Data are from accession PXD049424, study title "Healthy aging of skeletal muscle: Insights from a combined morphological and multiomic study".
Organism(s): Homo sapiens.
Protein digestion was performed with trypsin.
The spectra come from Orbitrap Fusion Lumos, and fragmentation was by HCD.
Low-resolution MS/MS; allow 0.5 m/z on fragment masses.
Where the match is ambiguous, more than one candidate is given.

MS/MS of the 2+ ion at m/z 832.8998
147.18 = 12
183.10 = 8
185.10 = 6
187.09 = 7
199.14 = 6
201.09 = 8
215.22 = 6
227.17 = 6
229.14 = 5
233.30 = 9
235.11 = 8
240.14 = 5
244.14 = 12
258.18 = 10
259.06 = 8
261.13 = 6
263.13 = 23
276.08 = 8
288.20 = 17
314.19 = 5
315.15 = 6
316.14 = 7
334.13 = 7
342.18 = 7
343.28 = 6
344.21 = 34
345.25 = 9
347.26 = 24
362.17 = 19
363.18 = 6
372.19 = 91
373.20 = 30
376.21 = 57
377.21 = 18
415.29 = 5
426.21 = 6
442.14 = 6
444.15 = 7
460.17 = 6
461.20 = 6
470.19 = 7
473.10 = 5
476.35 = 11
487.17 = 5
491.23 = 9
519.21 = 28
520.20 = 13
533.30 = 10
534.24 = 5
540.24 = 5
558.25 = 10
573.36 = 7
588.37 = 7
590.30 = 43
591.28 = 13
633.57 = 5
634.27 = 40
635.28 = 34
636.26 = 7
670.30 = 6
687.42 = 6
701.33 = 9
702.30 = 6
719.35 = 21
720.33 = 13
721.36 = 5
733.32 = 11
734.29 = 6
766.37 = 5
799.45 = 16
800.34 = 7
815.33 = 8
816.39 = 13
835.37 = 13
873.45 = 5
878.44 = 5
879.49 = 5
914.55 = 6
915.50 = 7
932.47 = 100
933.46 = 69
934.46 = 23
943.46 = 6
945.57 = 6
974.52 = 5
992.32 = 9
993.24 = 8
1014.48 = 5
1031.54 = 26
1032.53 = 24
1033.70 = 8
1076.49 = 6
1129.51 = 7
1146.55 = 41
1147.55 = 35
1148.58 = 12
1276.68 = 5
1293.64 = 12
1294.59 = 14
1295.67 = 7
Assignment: [Gln->pyro-Glu]-QFIFDVVNEGGEAEK
Confidence: probable, 90%
Other candidates: -
Modified residues: cyclisation to pyroglutamate on the N-terminus; Calculated mass: 1663.7730 Da; Precursor error: +7.3 ppm; Share of listed intensity explained: 54%; Bond coverage: 11 of 14; From protein: Ryanodine receptor 1 (RYR1, P21817); Organism: Homo sapiens; Residues whose order the peaks leave open: Q1-I3, V7-N8
Peak labels: [(147.18, "y1"), (258.18, "y2-18"), (276.08, "y2"), (344.21, "a3"), (347.26, "y3"), (372.19, "b3"), (373.20, "b3 M+1"), (476.35, "y4"), (491.23, "a4"), (519.21, "b4"), (520.20, "b4 M+1"), (533.30, "y5"), (573.36, "y6-17"), (590.30, "y6"), (591.28, "y6 M+1"), (634.27, "b5"), (701.33, "y7-18"), (719.35, "y7"), (733.32, "b6"), (734.29, "b6 M+1"), (815.33, "y8-18 or b7-17"), (816.39, "y8-17"), (915.50, "y9-17"), (932.47, "y9"), (933.46, "y9 M+1"), (1014.48, "y10-17"), (1031.54, "y10"), (1129.51, "y11-17"), (1146.55, "y11"), (1147.55, "y11 M+1"), (1276.68, "y12-17"), (1293.64, "y12")]